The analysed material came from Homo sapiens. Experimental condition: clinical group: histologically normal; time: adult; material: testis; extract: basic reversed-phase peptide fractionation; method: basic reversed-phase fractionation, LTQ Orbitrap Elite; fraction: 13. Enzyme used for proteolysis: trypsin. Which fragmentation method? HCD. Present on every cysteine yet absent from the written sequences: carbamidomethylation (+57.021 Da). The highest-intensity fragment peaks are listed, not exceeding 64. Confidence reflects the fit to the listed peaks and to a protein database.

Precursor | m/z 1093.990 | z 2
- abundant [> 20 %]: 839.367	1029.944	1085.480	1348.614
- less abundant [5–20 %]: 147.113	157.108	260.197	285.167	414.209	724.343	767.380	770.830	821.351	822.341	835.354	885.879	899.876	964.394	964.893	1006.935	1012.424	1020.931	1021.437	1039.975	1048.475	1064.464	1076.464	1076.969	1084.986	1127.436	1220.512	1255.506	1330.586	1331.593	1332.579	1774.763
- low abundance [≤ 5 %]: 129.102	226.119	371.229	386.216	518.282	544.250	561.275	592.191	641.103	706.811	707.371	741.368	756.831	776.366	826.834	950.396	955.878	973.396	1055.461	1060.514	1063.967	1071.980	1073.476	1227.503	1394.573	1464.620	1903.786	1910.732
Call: RQEFYDQCQREEEELK (99%)
Modifications: only the fixed ones | Formula: C91H139N27O34S | Calculated monoisotopic mass: 2185.9698 Da | Bond coverage: 13 of 15 | From protein: Septin-14 (SEPTIN14, Q6ZU15) | Location: 338-353 | Species: Homo sapiens
Peak annotations:
1085.480,precursor-NH3^2
839.367,b6
1348.614,y10
1084.986,precursor-H2O^2
822.341,b6-NH3
964.893,b14^2 isotope
1331.593,y10-NH3
899.876,b13^2
414.209,b3
964.394,b14^2
835.354,b12^2
724.343,b5
147.113,y1
285.167,b2
1020.931,b15^2
260.197,y2
821.351,b6-H2O
1330.586,y10-H2O
1255.506,b9
770.830,b11^2
1006.935,y15-H2O^2
1012.424,b15-NH3^2
826.834,b12-NH3^2
776.366,y6
1060.514,y8
518.282,y4
561.275,b4
386.216,a3
955.878,b14-NH3^2
544.250,b4-NH3
950.396,b7-NH3
1394.573,b10-NH3
371.229,y3-H2O
129.102,y1-H2O
1910.732,b14-NH3